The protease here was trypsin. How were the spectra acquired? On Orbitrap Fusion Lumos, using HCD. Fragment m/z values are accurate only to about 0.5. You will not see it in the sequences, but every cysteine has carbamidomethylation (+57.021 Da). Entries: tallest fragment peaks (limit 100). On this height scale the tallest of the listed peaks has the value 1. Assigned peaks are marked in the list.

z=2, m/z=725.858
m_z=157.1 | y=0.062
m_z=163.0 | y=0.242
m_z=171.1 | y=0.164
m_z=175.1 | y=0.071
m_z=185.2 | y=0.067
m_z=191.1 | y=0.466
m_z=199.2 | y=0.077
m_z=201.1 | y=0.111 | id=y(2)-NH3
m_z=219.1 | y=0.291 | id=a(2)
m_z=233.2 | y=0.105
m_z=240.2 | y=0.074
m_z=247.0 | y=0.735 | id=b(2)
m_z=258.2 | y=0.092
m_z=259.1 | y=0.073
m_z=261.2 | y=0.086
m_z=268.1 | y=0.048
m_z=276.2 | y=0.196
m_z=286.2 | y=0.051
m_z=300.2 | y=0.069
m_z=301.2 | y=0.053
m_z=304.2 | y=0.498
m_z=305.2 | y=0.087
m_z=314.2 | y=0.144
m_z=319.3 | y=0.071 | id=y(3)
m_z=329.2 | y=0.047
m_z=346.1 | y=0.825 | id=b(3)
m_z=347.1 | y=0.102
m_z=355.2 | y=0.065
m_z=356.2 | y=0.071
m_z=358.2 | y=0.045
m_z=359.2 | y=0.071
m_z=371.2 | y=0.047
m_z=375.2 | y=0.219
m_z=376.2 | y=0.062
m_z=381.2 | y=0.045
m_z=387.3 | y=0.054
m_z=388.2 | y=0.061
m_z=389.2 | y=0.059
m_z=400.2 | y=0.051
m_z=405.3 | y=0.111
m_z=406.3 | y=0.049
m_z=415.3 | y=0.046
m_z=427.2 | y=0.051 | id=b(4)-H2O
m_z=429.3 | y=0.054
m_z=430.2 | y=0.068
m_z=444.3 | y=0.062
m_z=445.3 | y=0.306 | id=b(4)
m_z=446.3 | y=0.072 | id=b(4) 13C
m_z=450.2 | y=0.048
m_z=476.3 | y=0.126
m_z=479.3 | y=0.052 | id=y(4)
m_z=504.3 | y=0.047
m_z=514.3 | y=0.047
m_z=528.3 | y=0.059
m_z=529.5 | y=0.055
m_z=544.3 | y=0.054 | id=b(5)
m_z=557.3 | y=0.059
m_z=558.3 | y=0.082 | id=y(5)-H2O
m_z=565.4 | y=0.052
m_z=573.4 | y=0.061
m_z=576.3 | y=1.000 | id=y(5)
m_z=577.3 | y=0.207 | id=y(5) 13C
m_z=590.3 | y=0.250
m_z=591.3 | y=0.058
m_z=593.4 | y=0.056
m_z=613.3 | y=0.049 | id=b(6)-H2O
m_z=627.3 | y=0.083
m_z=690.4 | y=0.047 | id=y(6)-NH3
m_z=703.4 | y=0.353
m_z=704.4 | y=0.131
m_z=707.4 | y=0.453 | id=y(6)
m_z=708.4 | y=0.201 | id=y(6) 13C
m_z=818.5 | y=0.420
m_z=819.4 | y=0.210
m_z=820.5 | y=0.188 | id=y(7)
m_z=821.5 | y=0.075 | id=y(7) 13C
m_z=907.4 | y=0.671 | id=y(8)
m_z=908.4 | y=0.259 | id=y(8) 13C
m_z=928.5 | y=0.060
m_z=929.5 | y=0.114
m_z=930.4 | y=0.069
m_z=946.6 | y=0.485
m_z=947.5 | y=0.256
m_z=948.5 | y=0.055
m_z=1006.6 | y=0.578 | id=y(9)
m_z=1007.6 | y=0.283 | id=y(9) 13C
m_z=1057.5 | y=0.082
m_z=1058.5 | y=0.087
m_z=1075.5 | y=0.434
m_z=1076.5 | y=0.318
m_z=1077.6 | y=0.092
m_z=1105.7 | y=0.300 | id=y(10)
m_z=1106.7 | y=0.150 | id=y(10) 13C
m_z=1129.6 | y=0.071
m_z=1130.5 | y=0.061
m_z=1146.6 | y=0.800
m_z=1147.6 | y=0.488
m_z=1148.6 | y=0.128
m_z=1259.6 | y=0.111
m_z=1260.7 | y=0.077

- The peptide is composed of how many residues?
  13 residues.

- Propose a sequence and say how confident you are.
  DMVVVSIMPCTAK [0.99]

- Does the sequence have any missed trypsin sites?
  It has none.

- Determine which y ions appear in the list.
  y3, y4, y5, y6, y7, y8, y9 and y10.